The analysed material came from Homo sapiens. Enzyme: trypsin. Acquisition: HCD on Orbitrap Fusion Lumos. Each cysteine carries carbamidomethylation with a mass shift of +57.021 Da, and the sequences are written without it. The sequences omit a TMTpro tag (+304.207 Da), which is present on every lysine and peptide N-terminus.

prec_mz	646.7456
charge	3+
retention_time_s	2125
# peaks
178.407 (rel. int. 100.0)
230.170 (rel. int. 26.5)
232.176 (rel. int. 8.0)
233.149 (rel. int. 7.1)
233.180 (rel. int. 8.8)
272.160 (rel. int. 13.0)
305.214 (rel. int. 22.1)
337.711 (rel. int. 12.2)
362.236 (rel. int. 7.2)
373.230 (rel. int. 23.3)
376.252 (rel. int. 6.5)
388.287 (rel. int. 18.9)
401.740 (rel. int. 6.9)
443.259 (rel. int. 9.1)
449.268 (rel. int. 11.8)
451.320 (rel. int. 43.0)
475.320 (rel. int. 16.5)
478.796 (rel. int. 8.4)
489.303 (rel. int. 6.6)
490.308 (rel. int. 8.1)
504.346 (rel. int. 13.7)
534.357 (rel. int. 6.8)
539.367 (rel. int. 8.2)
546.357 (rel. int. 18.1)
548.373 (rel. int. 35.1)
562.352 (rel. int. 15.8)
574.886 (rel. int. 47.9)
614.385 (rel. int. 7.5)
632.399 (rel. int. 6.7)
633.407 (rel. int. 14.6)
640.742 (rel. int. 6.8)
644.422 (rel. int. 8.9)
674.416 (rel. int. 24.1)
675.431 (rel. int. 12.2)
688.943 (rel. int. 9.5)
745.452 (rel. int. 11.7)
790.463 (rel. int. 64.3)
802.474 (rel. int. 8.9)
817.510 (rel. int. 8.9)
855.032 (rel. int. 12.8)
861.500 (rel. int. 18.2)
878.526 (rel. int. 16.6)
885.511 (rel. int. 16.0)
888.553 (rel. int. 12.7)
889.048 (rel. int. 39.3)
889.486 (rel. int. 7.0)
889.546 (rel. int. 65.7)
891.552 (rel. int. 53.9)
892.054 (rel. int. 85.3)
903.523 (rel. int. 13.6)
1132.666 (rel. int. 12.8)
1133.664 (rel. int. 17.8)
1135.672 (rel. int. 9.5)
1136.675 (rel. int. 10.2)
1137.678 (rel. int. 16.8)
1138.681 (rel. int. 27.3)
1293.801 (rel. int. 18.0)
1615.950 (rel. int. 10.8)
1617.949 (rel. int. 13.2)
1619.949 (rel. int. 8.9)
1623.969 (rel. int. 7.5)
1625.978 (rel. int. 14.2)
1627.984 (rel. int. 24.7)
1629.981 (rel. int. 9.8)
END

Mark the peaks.
790.463	b5
574.886	y5^2
451.320	y1
548.373	y2
305.214	tag ion
861.500	b6
1293.801	b7
562.352	b3
675.431	b4
449.268	b2
688.943	y7^2
539.367	y4^2
362.236	b1
640.742	prec-H2O^3
534.357	a3
632.399	y6^2

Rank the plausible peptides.
GSILDAKPPK (prob. 99%)

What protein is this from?
HMG box transcription factor BBX (BBX, Q8WY36), residues 519 to 528.